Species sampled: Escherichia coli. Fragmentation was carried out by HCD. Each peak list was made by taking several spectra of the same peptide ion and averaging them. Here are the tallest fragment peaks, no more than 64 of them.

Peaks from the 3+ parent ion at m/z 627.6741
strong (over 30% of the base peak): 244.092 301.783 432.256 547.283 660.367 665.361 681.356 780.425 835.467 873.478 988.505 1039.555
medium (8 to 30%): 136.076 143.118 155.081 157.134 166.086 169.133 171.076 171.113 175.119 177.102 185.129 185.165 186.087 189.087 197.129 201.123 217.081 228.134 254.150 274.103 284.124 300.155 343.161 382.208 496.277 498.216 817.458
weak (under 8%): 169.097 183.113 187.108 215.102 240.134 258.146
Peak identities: {"internal GL-CO": 143.118, "a2": 157.134, "internal PV-CO": 169.133, "internal GL": 171.113, "y1": 175.119, "b2": 185.129, "internal GQ": 186.087, "internal PV": 197.129, "internal QV": 228.134, "internal SGL-H2O": 240.134, "internal PVG": 254.150, "internal SGL": 258.146, "internal ADP": 284.124, "b3": 300.155, "internal IDGG": 343.161, "internal PVGQ": 382.208, "y4": 432.256, "b5": 496.277, "y5": 547.283, "y6": 660.367, "b7": 681.356, "b8": 780.425, "y9": 873.478, "y10": 988.505}
Match: LADPVGQVIDGGVLDSGLR, probability 0.99
Modified residues: none | Formula: C81H137N23O28 | Intensity explained: 54% | Protein: Gamma-glutamyl phosphate reductase (proA, P07004) | Location: 86-104 | Species: Escherichia coli | Residues whose order the peaks leave open: L1-A2, P4-V5, G6-Q7, G11-V13, S16-L18